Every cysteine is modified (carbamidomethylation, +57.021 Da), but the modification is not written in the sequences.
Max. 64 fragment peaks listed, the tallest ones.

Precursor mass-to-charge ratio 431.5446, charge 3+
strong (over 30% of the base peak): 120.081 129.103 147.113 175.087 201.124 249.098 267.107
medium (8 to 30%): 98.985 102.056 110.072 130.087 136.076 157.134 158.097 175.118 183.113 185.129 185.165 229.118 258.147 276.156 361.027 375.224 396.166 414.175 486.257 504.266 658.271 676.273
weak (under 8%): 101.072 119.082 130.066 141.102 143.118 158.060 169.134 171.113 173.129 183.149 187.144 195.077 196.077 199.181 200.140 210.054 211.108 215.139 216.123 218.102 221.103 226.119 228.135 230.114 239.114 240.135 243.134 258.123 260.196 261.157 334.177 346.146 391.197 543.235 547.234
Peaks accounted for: {"147.113": "y1", "276.156": "y2", "375.224": "y3", "504.266": "y4", "267.107": "b2", "414.175": "b3", "676.273": "b5", "129.103": "y1-H2O", "130.087": "y1-NH3", "258.147": "y2-H2O", "486.257": "y4-H2O", "249.098": "b2-H2O", "396.166": "b3-H2O", "543.235": "b4-H2O", "102.056": "a1", "239.114": "a2", "201.124": "DI-CO internal", "215.139": "IE-CO internal", "229.118": "DI internal", "243.134": "IE internal", "547.234": "HFFD internal", "110.072": "immonium H", "120.081": "immonium F"}
Sequence: EHFFDIEVEK [very high]
Theoretical neutral mass: 1291.6085 Da
Error: +2.7 ppm
Explained intensity: 56%
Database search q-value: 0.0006
Protein: MYG1 protein C27H6.8 (C27H6.8, O17606)
Organism: Caenorhabditis elegans
Neutral mass: 1291.612 Da

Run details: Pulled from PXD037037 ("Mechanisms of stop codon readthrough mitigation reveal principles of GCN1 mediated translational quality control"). Organisms in this study: Caenorhabditis elegans and Homo sapiens. The enzyme used for digestion was trypsin. For these measurements the instrument was Q Exactive HF and fragmentation was done by HCD.